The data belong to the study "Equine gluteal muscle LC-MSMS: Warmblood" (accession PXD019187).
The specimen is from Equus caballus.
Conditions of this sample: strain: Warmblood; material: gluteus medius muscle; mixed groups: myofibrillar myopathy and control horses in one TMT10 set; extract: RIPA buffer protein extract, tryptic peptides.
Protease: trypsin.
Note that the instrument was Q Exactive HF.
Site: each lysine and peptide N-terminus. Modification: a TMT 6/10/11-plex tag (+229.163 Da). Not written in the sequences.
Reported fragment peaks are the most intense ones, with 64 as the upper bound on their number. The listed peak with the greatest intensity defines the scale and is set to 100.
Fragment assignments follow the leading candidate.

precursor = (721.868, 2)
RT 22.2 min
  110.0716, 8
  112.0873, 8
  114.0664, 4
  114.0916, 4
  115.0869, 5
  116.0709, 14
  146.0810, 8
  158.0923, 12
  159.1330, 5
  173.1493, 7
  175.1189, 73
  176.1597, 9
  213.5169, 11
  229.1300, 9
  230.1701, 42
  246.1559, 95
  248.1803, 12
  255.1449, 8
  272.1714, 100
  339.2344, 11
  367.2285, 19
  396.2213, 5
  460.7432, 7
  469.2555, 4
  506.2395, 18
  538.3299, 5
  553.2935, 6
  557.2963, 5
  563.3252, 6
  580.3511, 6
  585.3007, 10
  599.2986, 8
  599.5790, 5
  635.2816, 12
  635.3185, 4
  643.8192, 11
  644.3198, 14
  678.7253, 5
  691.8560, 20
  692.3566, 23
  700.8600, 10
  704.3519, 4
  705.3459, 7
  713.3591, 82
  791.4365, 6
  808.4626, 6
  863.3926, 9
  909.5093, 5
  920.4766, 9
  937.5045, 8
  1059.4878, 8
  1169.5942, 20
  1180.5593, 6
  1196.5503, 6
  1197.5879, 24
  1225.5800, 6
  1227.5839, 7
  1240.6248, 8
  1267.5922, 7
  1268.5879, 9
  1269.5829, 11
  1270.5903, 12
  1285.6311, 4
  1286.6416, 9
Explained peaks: 175.1189 is y(1) +R | 246.1559 is y(2) +A | 506.2395 is y(4) +ME | 635.2816 is y(5) +E | 863.3926 is y(7) +VE | 367.2285 is b(1) +H | 580.3511 is b(3) +GR | 808.4626 is b(5) +VE | 937.5045 is b(6) +E | 469.2555 is b(6)^2+ | 1197.5879 is b(8) +ME | 599.2986 is b(8)^2+ | 158.0923 is y(1)-NH3 | 229.1300 is y(2)-NH3 | 1059.4878 is y(9)-NH3 | 563.3252 is b(3)-NH3 | 791.4365 is b(5)-NH3 | 396.2213 is b(5)-NH3^2+ | 920.4766 is b(6)-NH3 | 460.7432 is b(6)-NH3^2+ | 1180.5593 is b(8)-NH3 | 339.2344 is a(1) | 909.5093 is a(6) | 1169.5942 is a(8) | 713.3591 is precursor-NH3^2+ | 110.0716 is immonium H | 112.0873 is immonium R-NH3 | 230.1701 is tag ion
Candidate: HGRVEEMEAR
Chance of being right: 99%
Molecular formula: C56[13C]4H100N19[15N]O19S
Intensity explained: 57%
Backbone bonds with an ion: 6 of 9
Protein: 5'-AMP-activated protein kinase catalytic subunit alpha-2 (PRKAA2, A0A9L0RF40)
Measured neutral mass: 1441.721 Da